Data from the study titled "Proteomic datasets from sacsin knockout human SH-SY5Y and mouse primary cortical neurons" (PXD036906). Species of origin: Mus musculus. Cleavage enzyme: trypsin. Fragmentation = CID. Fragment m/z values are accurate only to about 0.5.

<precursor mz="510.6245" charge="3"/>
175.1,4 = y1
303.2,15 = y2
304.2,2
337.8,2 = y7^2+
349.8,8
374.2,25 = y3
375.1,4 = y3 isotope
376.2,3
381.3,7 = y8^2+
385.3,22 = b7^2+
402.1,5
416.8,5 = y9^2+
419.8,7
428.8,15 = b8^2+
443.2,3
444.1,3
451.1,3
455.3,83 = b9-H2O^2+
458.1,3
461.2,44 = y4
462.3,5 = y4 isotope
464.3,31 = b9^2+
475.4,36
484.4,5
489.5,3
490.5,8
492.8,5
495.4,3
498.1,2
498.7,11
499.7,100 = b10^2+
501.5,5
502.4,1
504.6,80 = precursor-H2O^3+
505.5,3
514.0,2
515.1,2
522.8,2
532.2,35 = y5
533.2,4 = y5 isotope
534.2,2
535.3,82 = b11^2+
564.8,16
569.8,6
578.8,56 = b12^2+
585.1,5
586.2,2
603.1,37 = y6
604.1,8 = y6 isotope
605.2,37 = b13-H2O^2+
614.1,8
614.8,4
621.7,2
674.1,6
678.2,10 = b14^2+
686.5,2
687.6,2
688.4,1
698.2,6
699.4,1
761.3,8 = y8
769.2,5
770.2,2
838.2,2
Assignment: (tmt)-LGAGGLASAAASAQR (0.99)
Precursor mass error: -0.5 ppm
Matched intensity: 79%
Protein match: Proline-rich transmembrane protein 1 (Prrt1, O35449)
Protein positions: 59-73
Residues whose order the peaks leave open: L1-L6